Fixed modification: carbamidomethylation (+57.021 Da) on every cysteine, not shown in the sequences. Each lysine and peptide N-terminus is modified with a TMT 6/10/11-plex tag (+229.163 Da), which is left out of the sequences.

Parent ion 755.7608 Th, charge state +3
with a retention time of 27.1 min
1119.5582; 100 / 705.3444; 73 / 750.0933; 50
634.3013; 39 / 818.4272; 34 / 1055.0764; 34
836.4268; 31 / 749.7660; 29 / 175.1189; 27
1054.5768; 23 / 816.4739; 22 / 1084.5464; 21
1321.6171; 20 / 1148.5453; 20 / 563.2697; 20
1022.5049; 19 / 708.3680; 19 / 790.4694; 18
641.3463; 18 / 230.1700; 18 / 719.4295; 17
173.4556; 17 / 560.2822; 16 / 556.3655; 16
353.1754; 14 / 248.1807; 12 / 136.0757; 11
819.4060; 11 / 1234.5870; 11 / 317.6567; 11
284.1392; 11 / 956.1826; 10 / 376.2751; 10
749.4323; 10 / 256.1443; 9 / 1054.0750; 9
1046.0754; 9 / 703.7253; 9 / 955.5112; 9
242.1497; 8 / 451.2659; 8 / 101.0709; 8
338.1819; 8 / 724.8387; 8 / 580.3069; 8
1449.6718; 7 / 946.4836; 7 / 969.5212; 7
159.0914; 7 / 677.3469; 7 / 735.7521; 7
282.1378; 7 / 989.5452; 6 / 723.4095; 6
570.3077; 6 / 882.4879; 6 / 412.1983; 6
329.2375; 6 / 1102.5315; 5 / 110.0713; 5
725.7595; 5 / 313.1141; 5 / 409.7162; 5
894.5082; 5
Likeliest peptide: not identified

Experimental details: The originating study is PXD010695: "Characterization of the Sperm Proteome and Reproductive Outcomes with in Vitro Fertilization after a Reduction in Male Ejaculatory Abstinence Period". This sample is of Homo sapiens origin. Proteolysis: trypsin. The peptide ions were fragmented by HCD; the mass spectrometer was Orbitrap Fusion.